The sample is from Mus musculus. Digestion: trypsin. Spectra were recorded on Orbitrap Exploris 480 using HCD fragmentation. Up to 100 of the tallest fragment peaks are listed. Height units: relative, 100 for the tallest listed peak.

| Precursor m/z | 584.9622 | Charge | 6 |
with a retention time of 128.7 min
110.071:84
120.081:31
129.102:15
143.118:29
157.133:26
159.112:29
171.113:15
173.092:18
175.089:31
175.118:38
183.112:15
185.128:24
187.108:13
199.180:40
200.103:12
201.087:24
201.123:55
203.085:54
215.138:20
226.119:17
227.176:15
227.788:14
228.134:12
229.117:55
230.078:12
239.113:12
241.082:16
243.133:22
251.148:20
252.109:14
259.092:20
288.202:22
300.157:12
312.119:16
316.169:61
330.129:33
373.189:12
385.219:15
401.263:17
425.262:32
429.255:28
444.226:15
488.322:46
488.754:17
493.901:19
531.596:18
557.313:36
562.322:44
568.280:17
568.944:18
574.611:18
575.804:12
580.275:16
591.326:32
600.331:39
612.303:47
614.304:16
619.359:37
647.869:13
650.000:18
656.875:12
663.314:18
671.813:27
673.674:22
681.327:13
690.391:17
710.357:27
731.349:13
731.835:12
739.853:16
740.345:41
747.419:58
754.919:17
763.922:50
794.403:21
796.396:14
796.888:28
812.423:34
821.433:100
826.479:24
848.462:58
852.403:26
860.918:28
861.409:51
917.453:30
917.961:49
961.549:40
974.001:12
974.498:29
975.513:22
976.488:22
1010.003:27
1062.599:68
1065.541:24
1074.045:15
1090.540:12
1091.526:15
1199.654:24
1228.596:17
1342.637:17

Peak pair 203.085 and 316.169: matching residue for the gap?
Delta = 113.084; match: leucine or isoleucine (L/I) (residue mass 113.084).

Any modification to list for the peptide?
No, there is none to report.

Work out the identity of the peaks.
110.071 imm(H), 175.089 a(2)+, 175.118 y(1)+, 203.085 b(2)+, 288.202 y(2)+, 300.157 int. EAV, 312.119 int. EEA-H2O, 316.169 b(3)+, 330.129 int. EEA, 373.189 int. IQM, 425.262 y(3)+, 429.255 b(4)+, 557.313 b(5)+, 562.322 y(4)+, 614.304 y(10)++, 739.853 y(12)++, 796.396 y(13)++, 852.403 y(14)-NH3++, 860.918 y(14)++, 917.453 y(15)++, 917.961 y(15)++ iso1, 974.001 y(16)++, 975.513 y(8)+, 1074.045 b(20)-NH3++, 1090.540 y(9)+, 1342.637 b(13)-NH3+

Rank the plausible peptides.
MALIQMGSVEEAVQALIELHNHDLGENHHLR
Estimated confidence: very high
Probable second peptide in the scan: IDDVLHTLTGAMSLLR/3 at m/z 585.65, with 229.117 b(2)+, 488.322 y(4)+, 619.359 y(5)+, 747.419 y(7)+, 794.403 b(7)+, 848.462 y(8)+, 961.549 y(9)+, 1062.599 y(10)+, 1199.654 y(11)+